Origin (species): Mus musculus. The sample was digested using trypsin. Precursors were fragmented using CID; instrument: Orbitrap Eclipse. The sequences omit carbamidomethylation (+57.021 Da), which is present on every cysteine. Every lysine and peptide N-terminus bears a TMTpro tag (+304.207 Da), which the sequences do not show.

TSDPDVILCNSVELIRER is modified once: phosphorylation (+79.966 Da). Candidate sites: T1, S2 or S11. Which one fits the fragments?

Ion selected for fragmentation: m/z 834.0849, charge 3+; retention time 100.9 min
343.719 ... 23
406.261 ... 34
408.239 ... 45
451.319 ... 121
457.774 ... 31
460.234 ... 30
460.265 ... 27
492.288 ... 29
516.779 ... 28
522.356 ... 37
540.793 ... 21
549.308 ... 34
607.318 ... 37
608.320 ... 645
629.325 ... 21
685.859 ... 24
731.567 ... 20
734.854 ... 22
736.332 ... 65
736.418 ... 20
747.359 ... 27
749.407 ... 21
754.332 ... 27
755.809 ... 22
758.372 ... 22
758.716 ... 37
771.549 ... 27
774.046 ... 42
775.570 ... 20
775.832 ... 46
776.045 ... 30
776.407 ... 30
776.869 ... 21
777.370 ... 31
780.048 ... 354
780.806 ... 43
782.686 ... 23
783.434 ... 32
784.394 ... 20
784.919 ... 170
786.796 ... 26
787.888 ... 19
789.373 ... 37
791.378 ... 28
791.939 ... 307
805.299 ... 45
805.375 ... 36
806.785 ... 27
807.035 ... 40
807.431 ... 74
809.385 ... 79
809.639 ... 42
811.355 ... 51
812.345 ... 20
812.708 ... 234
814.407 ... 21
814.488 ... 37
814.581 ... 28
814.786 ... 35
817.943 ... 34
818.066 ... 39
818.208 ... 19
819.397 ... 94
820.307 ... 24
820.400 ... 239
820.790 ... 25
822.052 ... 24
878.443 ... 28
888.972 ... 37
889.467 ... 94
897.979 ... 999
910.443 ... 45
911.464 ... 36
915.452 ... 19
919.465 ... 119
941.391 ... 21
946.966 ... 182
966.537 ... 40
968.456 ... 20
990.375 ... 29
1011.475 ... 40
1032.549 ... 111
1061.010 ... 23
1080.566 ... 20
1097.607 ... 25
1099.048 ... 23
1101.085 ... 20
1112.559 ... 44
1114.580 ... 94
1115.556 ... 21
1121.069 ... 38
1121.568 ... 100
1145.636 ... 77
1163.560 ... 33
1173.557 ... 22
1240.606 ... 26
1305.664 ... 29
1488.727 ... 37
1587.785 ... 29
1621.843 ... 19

Supporting ion data: b_3 at 608.320, b_5 at 820.400 and y_15++ at 946.966. Fit: S11, not S2. There is a fit between b_3 at 608.320, b_5 at 820.400 and y_15++ at 946.966 and S11, and none between b_3 at 608.320, b_5 at 820.400 and y_15++ at 946.966 and T1. The peptide is TSDPDVILCNS(+79.97)VELIRER; the site is S11.

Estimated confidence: high
What each peak is:
460.265,y_3 +RER
343.719,y_5++ +LI
408.239,y_6++ +E
457.774,y_7++ +V
734.854,y_11++
946.966,y_15++
406.261,b_1 +T
608.320,b_3 +SD
820.400,b_5 +PD
919.465,b_6 +V
1032.549,b_7 +I
1145.636,b_8 +L
1305.664,b_9 +C
1099.048,b_16++
1163.560,b_17++ +E
492.288,y_8-H3PO4++
1097.607,y_9-H3PO4
549.308,y_9-H3PO4++
629.325,y_10-H3PO4++
685.859,y_11-H3PO4++
791.939,y_13-H3PO4++
897.979,y_15-H3PO4++
1488.727,b_11-H3PO4
1587.785,b_12-H3PO4
1114.580,b_17-H3PO4++